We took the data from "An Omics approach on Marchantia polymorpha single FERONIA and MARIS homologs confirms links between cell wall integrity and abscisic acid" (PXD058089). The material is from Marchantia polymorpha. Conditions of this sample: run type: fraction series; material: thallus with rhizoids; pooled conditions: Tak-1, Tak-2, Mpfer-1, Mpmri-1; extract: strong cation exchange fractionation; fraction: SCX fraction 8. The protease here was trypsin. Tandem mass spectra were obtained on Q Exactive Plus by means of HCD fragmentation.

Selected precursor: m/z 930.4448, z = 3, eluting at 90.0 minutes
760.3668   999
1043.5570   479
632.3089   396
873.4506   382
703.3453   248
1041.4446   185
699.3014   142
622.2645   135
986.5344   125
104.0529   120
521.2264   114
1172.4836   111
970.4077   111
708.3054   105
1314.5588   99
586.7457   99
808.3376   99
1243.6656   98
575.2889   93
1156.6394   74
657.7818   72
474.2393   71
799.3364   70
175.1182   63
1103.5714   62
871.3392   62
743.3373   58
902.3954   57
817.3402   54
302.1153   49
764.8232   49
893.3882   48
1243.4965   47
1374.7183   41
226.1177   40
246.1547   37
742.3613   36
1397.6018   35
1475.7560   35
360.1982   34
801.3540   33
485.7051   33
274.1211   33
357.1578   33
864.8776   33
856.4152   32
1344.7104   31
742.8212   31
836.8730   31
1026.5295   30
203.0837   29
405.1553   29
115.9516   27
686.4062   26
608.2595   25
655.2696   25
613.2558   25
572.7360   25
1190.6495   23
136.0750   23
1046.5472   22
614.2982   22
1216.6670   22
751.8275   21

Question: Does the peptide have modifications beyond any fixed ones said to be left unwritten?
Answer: No, none.

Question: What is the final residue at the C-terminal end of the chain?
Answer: Arginine, written R.

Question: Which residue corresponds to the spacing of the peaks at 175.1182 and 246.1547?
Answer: A residue mass of 71.0371, that of alanine (A), matches the observed gap of 71.0365.

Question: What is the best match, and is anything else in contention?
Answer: LSHDSDSEVAMAATMSLGLIGAGTNNAR, 0.99

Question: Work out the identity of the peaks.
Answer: {"y1": 175.1182, "y2": 246.1547, "y3": 360.1982, "y4": 474.2393, "y5": 575.2889, "y6": 632.3089, "y7": 703.3453, "y8": 760.3668, "y9": 873.4506, "y10": 986.5344, "y11": 1043.5570, "y12": 1156.6394, "y13": 1243.6656, "y14": 1374.7183, "y15": 1475.7560, "b6": 655.2696, "b8": 871.3392, "b9": 970.4077, "b9^2": 485.7051, "b10": 1041.4446, "b10^2": 521.2264, "b11": 1172.4836, "b11^2": 586.7457, "b12^2": 622.2645, "b13": 1314.5588, "b13^2": 657.7818, "b14^2": 708.3054, "b16^2": 817.3402, "b18^2": 902.3954, "y6-H2O": 614.2982, "y8-H2O": 742.3613, "y8-NH3": 743.3373, "y11-NH3": 1026.5295, "b12-H2O^2": 613.2558, "b14-H2O": 1397.6018, "b14-H2O^2": 699.3014, "b15-H2O^2": 764.8232, "b16-H2O^2": 808.3376, "b17-H2O^2": 864.8776, "b18-H2O^2": 893.3882, "int. AM": 203.0837, "int. AMA": 274.1211, "imm. M": 104.0529}